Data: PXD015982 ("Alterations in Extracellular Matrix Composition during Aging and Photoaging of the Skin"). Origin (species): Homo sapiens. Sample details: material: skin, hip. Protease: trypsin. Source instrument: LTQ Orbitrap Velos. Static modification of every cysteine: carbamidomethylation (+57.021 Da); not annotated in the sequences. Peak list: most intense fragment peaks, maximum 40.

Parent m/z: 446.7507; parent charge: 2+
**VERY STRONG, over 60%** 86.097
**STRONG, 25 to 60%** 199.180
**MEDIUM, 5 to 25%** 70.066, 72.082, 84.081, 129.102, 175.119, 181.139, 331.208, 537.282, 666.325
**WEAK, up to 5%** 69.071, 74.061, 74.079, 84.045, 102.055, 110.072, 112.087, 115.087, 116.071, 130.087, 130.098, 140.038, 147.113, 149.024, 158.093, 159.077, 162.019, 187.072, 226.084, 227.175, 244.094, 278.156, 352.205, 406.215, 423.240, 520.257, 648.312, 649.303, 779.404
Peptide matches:
1. LLQDNQR[+6.0201]	high, 95%
Mods: a heavy SILAC label on R7
Chemical formula: C30[13C]6H63N13O13
Mass error: -0.1 ppm
Explained intensity: 63%
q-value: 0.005
Protein match: E3 ubiquitin-protein ligase LRSAM1 (LRSAM1, Q6UWE0)
Position in protein: 342-348
Organism: Homo sapiens
Order taken from the database: Q3-D4, N5-Q6
Annotated peaks:
84.045  imm Q-NH3
86.097  imm L/I
181.139  y1
199.180  a2
227.175  b2
244.094  int QD
406.215  y3-NH3
423.240  y3
520.257  y4-H2O
648.312  y5-H2O
649.303  y5-NH3
666.325  y5
779.404  y6